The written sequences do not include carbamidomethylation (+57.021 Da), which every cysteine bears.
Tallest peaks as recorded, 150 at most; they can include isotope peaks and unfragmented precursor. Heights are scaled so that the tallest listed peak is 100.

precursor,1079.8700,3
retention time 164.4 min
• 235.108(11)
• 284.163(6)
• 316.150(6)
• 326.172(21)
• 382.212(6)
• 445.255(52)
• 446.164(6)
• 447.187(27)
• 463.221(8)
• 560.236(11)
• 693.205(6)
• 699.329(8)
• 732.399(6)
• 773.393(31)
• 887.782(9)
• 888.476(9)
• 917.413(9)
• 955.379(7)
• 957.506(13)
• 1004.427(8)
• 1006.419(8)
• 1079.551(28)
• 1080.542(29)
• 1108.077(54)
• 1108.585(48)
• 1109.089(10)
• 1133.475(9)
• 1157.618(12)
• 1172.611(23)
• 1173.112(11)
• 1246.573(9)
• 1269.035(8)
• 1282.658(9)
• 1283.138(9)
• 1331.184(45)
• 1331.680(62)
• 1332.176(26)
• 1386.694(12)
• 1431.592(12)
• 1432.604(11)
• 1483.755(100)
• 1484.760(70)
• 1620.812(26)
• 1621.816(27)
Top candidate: FSIDNPGYEPEVVAVHPGGDTVAIGGVDGNVR
Confidence in the match: fairly high
Modifications: none
Formula: C142H217N39O48
Monoisotopic mass: 3236.5738 Da
Error: +4.4 ppm
Matched intensity: 80%
Bonds covered: 13 of 31
Precursor neutral mass: 3236.588 Da
Order not shown by the fragments: F1-S2, I3-D4, G7-Y8, P10-V15, G18-D20, T21-V22, A23-I24, G25-D28, G29-R32
Fragment matches: b2 = 235.108, internal SID = 316.150, internal PEV = 326.172, y4 = 445.255, internal PGYE = 447.187, b4 = 463.221, b5-NH3 = 560.236, y7-NH3 = 699.329, y8 = 773.393, y10 = 957.506, b9-NH3 = 1006.419, y23^2 = 1108.077, y23^2 13C = 1108.585, y23^2 13C2 = 1109.089, y12 = 1157.618, y24^2 = 1172.611, y24^2 13C = 1173.112, y26^2 = 1282.658, y27^2 = 1331.184, y27^2 13C = 1331.680, y27^2 13C2 = 1332.176, y15 = 1386.694, y16 = 1483.755, y16 13C = 1484.760, y17 = 1620.812, y17 13C = 1621.816

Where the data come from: The sample derives from Homo sapiens. Recorded for this sample: material: colon mucosa biopsy (sigmoid); clinical group: healthy control; method: nanoLC C18, Q Exactive Plus, positive DDA, label-free. Fragmentation was carried out by HCD.